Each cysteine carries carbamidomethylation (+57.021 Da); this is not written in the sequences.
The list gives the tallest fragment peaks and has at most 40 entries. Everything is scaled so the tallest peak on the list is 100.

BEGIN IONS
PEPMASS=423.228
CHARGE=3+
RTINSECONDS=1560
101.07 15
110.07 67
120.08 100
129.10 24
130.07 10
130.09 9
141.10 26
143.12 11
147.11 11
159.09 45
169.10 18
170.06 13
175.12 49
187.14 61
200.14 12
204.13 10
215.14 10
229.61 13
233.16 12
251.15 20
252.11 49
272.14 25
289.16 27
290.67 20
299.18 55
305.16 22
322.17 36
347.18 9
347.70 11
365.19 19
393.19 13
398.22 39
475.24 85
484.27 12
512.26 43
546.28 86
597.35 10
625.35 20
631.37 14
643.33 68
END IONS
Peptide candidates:
* FLHNIPAWNR (0.99)
Mods: none | Molecular formula: C60H86N18O13 | Calculated monoisotopic mass: 1266.6622 Da | Share of listed intensity explained: 72% | Taxon: Aliivibrio salmonicida
Fragment matches:
120.08  F immonium
546.28  y4+
475.24  y3+
643.33  y5+
110.07  H immonium
175.12  y1+
252.11  HN internal
159.09  W immonium
512.26  b4+
398.22  b3+
322.17  y5++
289.16  y2+
141.10  PA-CO internal
272.14  y2-NH3+
251.15  LH internal
625.35  b5+
365.19  LHN internal
169.10  PA internal
229.61  y3-NH3++
484.27  a4+
233.16  a2+
597.35  a5+

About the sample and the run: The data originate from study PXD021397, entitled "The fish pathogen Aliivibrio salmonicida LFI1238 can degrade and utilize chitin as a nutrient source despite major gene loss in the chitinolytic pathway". Species: Aliivibrio salmonicida LFI1238. Sample details: strain: LFI1238; medium: minimal medium with 1% beta-chitin as sole carbon source; time: mid-exponential phase. Protease for the digest: trypsin. How were the spectra acquired? On Q Exactive, using HCD.